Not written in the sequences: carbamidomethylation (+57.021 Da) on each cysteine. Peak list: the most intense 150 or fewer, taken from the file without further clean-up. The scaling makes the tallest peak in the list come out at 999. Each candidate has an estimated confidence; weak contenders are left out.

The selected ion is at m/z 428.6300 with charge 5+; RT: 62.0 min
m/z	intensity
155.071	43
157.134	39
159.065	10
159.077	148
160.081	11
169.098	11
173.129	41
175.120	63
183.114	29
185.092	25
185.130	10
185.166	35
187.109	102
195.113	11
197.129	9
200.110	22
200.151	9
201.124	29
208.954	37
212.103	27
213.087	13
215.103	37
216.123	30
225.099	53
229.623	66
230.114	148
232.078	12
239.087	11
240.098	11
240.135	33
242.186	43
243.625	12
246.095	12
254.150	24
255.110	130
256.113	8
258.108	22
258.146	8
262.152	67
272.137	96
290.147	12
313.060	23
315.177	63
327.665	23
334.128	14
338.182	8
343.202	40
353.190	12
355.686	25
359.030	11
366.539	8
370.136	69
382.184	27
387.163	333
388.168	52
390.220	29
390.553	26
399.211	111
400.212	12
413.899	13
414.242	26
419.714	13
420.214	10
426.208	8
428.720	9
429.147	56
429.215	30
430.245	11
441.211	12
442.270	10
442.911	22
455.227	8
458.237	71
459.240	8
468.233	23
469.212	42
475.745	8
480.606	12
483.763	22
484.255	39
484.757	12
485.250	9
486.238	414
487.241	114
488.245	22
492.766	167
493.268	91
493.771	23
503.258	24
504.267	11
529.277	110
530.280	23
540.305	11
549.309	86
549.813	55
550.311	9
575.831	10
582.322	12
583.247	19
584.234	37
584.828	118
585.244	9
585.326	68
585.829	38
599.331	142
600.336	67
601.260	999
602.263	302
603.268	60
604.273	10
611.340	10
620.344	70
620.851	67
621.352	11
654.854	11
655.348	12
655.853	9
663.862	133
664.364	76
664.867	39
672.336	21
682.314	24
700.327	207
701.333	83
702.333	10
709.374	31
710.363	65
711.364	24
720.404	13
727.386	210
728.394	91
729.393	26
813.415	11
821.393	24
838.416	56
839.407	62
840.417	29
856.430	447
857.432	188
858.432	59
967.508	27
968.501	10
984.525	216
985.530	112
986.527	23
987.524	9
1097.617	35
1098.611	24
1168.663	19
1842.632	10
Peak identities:
175.12,y1
262.15,y2
399.21,y3
200.11,y3(2+)
243.63,y4(2+)
599.33,y5
727.39,y6
856.43,y7
984.53,y8
492.77,y8(2+)
1097.62,y9
549.31,y9(2+)
366.54,y9(3+)
584.83,y10(2+)
390.22,y10(3+)
620.34,y11(2+)
413.90,y11(3+)
663.86,y12(2+)
442.91,y12(3+)
720.40,y13(2+)
480.61,y13(3+)
272.14,b2
387.16,b3
601.26,b5
700.33,b6
813.42,b7
382.18,y3-NH3
468.23,y4-H2O
709.37,y6-H2O
710.36,y6-NH3
355.69,y6-NH3(2+)
838.42,y7-H2O
839.41,y7-NH3
419.71,y7-H2O(2+)
967.51,y8-NH3
483.76,y8-H2O(2+)
484.26,y8-NH3(2+)
540.31,y9-H2O(2+)
611.34,y11-H2O(2+)
654.85,y12-H2O(2+)
655.35,y12-NH3(2+)
255.11,b2-NH3
370.14,b3-NH3
583.25,b5-H2O
584.23,b5-NH3
682.31,b6-H2O
672.34,a6
157.13,AL-CO internal
159.08,SA internal
173.13,LS-CO internal
183.11,LS-H2O internal
185.13,AL internal
187.11,DV-CO internal
201.12,LS internal
212.10,SAA-H2O internal
215.10,DV internal
225.10,SH internal
230.11,SAA internal
240.10,EQ-H2O internal
240.14,KE-H2O internal
242.19,LK internal
258.11,EQ internal
258.15,KE internal
338.18,LSH internal
442.27,ALKE internal
160.08,SA internal isotope
256.11,b2-NH3 isotope
388.17,b3 isotope
390.55,y10(3+) isotope
400.21,y3 isotope
420.21,y7-H2O(2+) isotope
484.76,y8-NH3(2+) isotope
493.27,y8(2+) isotope
493.77,y8(2+) 2nd isotope
549.81,y9(2+) isotope
550.31,y9(2+) 2nd isotope
585.33,y10(2+) isotope
585.83,y10(2+) 2nd isotope
600.34,y5 isotope
602.26,b5 isotope
603.27,b5 2nd isotope
604.27,b5 3rd isotope
620.85,y11(2+) isotope
621.35,y11(2+) 2nd isotope
655.85,y12-NH3(2+) isotope
664.36,y12(2+) isotope
664.87,y12(2+) 2nd isotope
701.33,b6 isotope
702.33,b6 2nd isotope
711.36,y6-NH3 isotope
728.39,y6 isotope
729.39,y6 2nd isotope
840.42,y7-NH3 isotope
857.43,y7 isotope
858.43,y7 2nd isotope
985.53,y8 isotope
986.53,y8 2nd isotope
987.52,y8 3rd isotope
1098.61,y9 isotope
Best match: DRDVDVLSAALKEQLSHSR (confident)
Chemical formula: C89H151N29O32
Monoisotopic mass: 2138.1080 Da
Precursor error: +2.6 ppm
Explained intensity: 81%
From protein: Mitochondrial potassium channel (CCDC51, Q96ER9)
Location: 293-311

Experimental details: This sample is of Homo sapiens origin. Conditions of this sample: material: cultured colon cancer cells; method: Q Exactive LC-MS/MS. Peptides were generated by digestion with trypsin. For these spectra the fragmentation method was HCD.